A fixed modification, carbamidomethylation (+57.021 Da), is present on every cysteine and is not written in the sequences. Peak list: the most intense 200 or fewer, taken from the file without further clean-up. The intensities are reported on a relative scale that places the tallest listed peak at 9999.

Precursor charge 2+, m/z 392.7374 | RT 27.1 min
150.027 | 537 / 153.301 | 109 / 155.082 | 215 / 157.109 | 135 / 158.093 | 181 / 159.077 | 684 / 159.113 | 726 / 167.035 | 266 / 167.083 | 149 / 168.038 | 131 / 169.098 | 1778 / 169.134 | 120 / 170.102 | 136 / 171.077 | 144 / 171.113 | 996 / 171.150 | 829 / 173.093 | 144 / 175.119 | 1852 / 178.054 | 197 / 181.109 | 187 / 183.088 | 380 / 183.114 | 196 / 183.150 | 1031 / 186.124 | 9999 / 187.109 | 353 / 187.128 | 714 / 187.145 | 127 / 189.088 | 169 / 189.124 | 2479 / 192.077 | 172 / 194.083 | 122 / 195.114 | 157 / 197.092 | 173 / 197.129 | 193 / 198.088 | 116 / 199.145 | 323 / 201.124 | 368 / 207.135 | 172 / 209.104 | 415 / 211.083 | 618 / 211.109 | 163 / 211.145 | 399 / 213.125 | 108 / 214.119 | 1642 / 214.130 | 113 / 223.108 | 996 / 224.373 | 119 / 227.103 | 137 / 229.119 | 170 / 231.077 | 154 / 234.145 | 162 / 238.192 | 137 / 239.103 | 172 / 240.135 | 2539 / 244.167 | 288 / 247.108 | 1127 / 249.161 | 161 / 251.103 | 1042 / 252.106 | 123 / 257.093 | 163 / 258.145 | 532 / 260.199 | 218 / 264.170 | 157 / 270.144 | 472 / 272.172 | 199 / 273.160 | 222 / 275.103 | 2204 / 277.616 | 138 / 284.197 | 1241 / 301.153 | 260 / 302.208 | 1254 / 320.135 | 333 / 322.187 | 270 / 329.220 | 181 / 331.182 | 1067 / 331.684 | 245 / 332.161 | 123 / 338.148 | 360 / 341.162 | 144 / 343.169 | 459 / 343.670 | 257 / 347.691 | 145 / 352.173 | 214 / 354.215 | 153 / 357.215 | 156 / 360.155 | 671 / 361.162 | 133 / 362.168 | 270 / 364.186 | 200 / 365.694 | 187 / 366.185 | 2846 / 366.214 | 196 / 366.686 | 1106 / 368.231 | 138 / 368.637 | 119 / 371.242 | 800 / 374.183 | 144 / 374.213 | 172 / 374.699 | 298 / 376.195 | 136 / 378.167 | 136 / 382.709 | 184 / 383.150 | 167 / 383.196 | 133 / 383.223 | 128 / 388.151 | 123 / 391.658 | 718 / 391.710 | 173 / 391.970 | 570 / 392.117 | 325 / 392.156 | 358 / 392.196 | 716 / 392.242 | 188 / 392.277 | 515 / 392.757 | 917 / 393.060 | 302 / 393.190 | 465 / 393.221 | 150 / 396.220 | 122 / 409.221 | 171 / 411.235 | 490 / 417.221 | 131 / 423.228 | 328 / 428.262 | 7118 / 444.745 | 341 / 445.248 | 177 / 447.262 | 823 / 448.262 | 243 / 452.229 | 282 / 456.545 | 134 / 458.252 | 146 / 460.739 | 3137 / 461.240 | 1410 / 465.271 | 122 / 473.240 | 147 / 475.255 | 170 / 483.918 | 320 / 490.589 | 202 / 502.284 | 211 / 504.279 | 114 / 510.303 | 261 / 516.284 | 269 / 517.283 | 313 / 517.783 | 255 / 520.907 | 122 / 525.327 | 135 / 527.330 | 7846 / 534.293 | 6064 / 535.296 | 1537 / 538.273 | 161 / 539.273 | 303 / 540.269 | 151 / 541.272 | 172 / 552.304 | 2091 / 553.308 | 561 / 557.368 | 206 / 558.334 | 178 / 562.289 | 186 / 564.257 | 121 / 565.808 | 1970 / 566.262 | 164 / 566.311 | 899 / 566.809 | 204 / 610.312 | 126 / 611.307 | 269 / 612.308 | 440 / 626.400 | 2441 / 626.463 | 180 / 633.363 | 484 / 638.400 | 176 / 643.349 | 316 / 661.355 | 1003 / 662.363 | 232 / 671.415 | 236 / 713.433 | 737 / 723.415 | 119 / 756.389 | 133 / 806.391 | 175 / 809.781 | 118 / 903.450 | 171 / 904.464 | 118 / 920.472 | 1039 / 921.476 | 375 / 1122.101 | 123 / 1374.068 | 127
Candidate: ASVVGPVR
Chance of being right: 0.99
Also possible: none
PTMs: none
Formula: C34H61N11O10
Theoretical neutral mass: 783.4603 Da
Precursor error: -0.1 ppm
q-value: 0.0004
Species: Chlamydomonas reinhardtii
Observed mass: 783.460 Da
Fragment ions:
175.119  y_1 +R
371.242  y_3 +PV
428.262  y_4 +G
527.330  y_5 +V
264.170  y_5++
626.400  y_6 +V
713.433  y_7 +S
159.077  b_2 +AS
258.145  b_3 +V
357.215  b_4 +V
157.109  y_1-H2O
158.093  y_1-NH3
354.215  y_3-NH3
411.235  y_4-NH3
510.303  y_5-NH3
240.135  b_3-H2O
396.220  b_5-H2O
329.220  a_4

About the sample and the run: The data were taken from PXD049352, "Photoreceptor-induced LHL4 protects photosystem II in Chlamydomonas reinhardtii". Taxonomy: Chlamydomonas reinhardtii. Digestion: trypsin. Mass spectrometer used: Orbitrap Exploris 480.